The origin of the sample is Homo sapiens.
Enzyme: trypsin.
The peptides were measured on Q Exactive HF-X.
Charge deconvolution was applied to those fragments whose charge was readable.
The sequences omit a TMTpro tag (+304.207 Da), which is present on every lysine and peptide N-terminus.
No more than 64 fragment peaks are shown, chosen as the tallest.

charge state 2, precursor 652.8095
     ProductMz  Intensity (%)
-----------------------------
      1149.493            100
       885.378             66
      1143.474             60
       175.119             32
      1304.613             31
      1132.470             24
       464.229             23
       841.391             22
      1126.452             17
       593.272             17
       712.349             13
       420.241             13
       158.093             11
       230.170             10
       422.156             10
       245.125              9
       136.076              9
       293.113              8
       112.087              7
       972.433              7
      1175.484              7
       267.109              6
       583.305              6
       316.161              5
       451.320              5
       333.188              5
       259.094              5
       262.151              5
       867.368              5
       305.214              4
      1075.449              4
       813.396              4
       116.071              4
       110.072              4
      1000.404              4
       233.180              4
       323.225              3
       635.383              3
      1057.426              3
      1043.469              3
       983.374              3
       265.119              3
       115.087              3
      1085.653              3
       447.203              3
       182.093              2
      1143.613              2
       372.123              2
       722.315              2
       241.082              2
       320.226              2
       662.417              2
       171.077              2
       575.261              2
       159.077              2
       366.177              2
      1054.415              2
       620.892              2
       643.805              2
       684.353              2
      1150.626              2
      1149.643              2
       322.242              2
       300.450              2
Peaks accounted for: 175.119 y1 +R; 262.151 y2 +S; 333.188 y3 +A; 464.229 y4 +M; 593.272 y5 +E; 722.315 y6 +E; 885.378 y7 +Y; 420.241 b1 +D; 583.305 b2 +Y; 712.349 b3 +E; 841.391 b4 +E; 972.433 b5 +M; 1043.469 b6 +A; 158.093 y1-NH3; 245.125 y2-NH3; 316.161 y3-NH3; 447.203 y4-NH3; 575.261 y5-H2O; 867.368 y7-H2O; 684.353 a3; 813.396 a4; 643.805 prec-H2O++; 1304.613 prec; 159.077 int AS; 241.082 int EE-H2O; 259.094 int EE; 265.119 int YE-CO; 293.113 int YE; 422.156 int YEE; 112.087 Imm-R-NH3; 136.076 Imm-Y; 305.214 whole tag
Plausible peptides:
  DYEEMASR - very high, 99%
Theoretical neutral mass: 1303.6039 Da; Precursor error: +0.4 ppm; Share of listed intensity explained: 53%; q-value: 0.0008; Measured neutral mass: 1303.604 Da; Residues the ladder does not order: none